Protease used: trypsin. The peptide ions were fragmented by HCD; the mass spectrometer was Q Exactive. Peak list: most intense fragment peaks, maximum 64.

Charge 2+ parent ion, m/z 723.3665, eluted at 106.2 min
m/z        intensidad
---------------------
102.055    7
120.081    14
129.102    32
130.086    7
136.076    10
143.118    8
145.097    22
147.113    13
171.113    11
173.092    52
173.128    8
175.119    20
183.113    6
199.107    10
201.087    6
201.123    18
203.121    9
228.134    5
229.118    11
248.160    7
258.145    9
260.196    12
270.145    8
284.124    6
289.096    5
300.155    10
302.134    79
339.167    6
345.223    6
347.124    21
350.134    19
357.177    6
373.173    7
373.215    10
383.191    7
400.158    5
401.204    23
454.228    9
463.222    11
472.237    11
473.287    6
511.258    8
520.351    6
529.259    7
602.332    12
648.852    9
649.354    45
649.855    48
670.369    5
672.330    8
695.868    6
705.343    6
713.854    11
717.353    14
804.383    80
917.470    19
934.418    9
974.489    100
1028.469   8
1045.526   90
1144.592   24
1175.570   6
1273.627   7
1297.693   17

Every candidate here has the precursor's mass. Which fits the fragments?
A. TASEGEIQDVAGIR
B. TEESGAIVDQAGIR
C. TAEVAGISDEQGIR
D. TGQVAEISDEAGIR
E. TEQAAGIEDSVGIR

C, i.e. TAEVAGISDEQGIR. Matching the b and y ions to the spectrum gives 4 for A, 2 for B, 16 for C, 2 for D and 2 for E.

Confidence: confident, 99%
Explained peaks:
102.055	immonium E
143.118	int(VA-CO)
145.097	a2
171.113	int(VA)
173.092	b2
173.128	int(IS-CO)
175.119	y1
183.113	int(IS-H2O)
201.087	int(AE)
201.123	int(IS)
228.134	int(VAG)
229.118	int(EV)
258.145	int(GIS)
284.124	b3-H2O
300.155	int(AEV)
302.134	b3
345.223	y3
357.177	int(EVAG)
373.173	int(GISD)
383.191	b4-H2O
401.204	b4
454.228	b5-H2O
472.237	b5
473.287	y4
511.258	b6-H2O
529.259	b6
602.332	y5
717.353	y6
804.383	y7
917.470	y8
974.489	y9
1045.526	y10
1144.592	y11
1273.627	y12